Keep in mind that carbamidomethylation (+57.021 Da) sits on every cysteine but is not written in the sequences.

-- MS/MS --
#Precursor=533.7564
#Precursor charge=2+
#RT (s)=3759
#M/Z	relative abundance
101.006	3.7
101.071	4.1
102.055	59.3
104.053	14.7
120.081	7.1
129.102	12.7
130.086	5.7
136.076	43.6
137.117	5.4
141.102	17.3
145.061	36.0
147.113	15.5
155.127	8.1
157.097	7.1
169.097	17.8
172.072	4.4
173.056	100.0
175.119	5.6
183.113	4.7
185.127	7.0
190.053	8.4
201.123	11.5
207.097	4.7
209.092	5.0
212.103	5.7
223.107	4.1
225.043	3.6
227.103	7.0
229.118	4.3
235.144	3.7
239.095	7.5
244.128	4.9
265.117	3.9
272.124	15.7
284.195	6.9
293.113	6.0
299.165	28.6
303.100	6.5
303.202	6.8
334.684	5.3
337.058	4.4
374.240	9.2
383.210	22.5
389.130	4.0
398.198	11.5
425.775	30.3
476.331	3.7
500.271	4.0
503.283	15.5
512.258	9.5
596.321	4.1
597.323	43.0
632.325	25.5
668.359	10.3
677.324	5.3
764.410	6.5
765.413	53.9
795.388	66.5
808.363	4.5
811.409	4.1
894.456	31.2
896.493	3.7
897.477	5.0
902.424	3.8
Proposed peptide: (carb)-EVYEEAGVK (99%)
Modified residues: carbamylation on the N-terminus
Calculated mass: 1065.4979 Da
Precursor mass error: +0.4 ppm
Cleavages seen: 7 of 8
Order taken from the database: G7-V8
Annotated peaks: imm. E = 102.055, y1-H2O = 129.102, y1-NH3 = 130.086, imm. Y = 136.076, a1 = 145.061, y1 = 147.113, internal GV = 157.097, b1 = 173.056, a2 = 244.128, internal YE-CO = 265.117, b2 = 272.124, internal YE = 293.113, y3 = 303.202, y4 = 374.240, y7^2+ = 398.198, y5 = 503.283, y6 = 632.325, y7 = 795.388, y8 = 894.456

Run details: The sample was prepared from Homo sapiens. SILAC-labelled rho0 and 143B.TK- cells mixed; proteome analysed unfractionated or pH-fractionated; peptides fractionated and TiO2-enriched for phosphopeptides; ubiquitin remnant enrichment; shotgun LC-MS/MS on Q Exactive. The digestion used trypsin. Fragmentation: HCD.